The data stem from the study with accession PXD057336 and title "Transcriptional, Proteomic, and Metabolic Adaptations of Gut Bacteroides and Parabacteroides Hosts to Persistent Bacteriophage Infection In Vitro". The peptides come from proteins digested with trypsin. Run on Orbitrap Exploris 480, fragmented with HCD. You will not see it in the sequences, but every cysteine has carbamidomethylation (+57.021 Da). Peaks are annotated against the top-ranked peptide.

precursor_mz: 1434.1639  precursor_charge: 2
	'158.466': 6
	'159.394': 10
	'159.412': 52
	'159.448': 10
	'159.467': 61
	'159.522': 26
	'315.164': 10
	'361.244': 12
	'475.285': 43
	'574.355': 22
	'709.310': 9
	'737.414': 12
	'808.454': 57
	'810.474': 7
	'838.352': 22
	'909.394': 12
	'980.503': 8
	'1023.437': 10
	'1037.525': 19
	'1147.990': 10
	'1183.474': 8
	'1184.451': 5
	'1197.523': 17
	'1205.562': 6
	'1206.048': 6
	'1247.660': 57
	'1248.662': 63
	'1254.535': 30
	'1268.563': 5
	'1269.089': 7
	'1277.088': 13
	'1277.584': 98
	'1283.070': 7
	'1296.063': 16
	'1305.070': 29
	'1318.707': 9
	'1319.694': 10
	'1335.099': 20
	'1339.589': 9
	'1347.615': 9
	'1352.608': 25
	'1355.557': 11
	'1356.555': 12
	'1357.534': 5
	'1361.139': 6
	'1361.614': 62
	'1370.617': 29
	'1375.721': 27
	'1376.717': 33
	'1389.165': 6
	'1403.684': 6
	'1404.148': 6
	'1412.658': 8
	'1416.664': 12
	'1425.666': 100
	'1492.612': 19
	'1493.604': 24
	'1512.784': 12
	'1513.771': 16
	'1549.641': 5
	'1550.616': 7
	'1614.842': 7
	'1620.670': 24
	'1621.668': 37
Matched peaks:
y3: 361.244
y4: 475.285
y5: 574.355
y6: 737.414
y7: 808.454
y9: 980.503
y10: 1037.525
y12: 1247.660
y13: 1318.707
y14: 1375.721
y15: 1512.784
y25++: 1277.088
b3: 315.164
b7: 709.310
b8: 838.352
b9: 909.394
b10: 1023.437
b11: 1183.474
b13: 1355.557
b14: 1492.612
b15: 1549.641
b16: 1620.670
y25-NH3++: 1268.563
y27-NH3++: 1361.614
b26-NH3++: 1296.063
b27-NH3++: 1352.608
prec-NH3++: 1425.666
y12 isotope: 1248.662
b13 isotope: 1356.555
y14 isotope: 1376.717
b14 isotope: 1493.604
b16 isotope: 1621.668
Interpretation: KADGSSYEANCATHGAPLGGDAYVNTIK
Certainty: confident
PTMs: only the fixed ones
Formula: C121H187N35O44S
Theoretical neutral mass: 2866.3192 Da
Share of listed intensity explained: 59%
Cleavages seen: 17 of 27
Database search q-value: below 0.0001
Observed mass: 2866.313 Da
Order not shown by the fragments: K1-D3, G4-Y7, A12-T13, P17-L18, G20-D21, T26-K28